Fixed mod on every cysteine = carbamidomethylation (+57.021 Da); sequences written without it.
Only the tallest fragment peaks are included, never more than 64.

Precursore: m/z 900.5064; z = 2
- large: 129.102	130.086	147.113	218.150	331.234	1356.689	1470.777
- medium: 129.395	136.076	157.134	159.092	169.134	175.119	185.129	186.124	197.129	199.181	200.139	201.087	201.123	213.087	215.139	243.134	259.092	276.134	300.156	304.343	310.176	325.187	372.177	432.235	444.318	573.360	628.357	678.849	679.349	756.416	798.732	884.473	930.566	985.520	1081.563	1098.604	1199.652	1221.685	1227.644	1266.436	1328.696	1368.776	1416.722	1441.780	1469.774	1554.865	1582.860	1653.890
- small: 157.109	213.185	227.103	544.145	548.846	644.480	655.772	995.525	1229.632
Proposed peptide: FQRPVQGATLEEILAK (high)
PTMs: none
Molecular formula: C81H134N22O24
Cleavages seen: 12 of 15
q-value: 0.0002
Neutral mass: 1798.998 Da
Explained peaks: {"129.102": "y(1)-H2O", "130.086": "y(1)-NH3", "147.113": "y(1)", "157.134": "internal LA-CO", "169.134": "internal PV-CO", "185.129": "internal LA", "197.129": "internal PV", "200.139": "y(2)-H2O", "201.123": "y(2)-NH3", "215.139": "internal TL", "218.150": "y(2)", "243.134": "internal LE", "259.092": "internal EE", "276.134": "b(2)", "325.187": "internal PVQ", "331.234": "y(3)", "372.177": "internal LEE", "432.235": "b(3)", "444.318": "y(4)", "573.360": "y(5)", "628.357": "b(5)", "678.849": "b(12)++", "679.349": "b(12)++ M+1", "756.416": "b(6)", "884.473": "b(8)", "985.520": "b(9)", "1098.604": "b(10)", "1199.652": "a(11)", "1227.644": "b(11)", "1328.696": "a(12)", "1356.689": "b(12)", "1368.776": "y(13)", "1441.780": "a(13)", "1469.774": "b(13)", "1470.777": "b(13) M+1", "1554.865": "a(14)", "1582.860": "b(14)", "1653.890": "b(15)"}

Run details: Digestion enzyme: trypsin. Which instrument? Q Exactive.